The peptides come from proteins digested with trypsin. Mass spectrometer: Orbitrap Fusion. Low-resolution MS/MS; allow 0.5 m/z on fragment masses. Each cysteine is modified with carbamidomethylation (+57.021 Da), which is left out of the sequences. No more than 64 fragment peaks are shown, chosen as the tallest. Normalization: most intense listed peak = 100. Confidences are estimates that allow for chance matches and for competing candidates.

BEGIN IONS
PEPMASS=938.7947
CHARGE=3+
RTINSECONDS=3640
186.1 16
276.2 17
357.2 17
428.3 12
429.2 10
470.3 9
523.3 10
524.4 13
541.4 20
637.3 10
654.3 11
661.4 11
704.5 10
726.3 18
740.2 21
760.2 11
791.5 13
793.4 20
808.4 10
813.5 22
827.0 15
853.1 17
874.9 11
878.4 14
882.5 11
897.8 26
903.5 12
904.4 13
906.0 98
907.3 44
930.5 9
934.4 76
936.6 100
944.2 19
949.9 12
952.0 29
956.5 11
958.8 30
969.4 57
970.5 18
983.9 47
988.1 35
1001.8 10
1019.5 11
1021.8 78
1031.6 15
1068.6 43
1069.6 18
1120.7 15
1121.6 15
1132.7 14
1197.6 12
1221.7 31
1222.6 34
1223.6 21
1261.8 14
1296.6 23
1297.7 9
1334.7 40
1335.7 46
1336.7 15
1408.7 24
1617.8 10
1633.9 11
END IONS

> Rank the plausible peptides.
DKQQILDDIQGTYDIVSDLTDQYK
Conf.: secure

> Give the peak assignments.
y5 (654.3), y7 +DL (882.5), y8 +S (969.4), y9 +V (1068.6), y11 +DI (1296.6), y14 +GTY (1617.8), b6 (726.3), b8 +DD (956.5), b10 +IQ (1197.6), b13^2 +GTY (760.2), b14 +D (1633.9), b23^2 (1334.7), y5-17 (637.3), b14-18^2 (808.4), a7 (813.5), y8 M+1 (970.5), y11 M+1 (1297.7)